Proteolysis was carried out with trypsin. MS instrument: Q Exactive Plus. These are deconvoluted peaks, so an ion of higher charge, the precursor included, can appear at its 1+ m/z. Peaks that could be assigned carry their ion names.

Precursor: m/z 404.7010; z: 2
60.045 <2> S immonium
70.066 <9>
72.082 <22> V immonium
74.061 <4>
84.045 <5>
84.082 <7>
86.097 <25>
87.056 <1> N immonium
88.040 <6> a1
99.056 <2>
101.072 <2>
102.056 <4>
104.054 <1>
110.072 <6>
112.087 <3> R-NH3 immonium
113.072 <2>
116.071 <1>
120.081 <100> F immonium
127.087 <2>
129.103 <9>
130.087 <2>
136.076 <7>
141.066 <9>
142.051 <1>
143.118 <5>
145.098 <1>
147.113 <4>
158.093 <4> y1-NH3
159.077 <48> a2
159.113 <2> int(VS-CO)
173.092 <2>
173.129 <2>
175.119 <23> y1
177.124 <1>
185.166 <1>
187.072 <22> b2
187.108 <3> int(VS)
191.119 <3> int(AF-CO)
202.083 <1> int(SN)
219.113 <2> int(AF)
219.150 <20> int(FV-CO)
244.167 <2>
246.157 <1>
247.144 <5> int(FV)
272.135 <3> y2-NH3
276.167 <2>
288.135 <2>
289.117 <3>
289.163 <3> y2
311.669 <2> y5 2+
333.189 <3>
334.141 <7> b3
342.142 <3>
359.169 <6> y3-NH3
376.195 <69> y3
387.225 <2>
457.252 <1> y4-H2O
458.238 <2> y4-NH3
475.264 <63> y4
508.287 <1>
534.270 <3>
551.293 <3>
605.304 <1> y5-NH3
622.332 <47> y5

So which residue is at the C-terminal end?
Arginine, R.

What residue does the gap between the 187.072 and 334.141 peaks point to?
The gap amounts to 147.069; the matching residue is phenylalanine (F) at residue mass 147.068.

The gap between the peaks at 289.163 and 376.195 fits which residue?
With a residue mass of 87.032, serine (S) matches the gap of 87.032.

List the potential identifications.
DAFVSNR (confidence 0.98)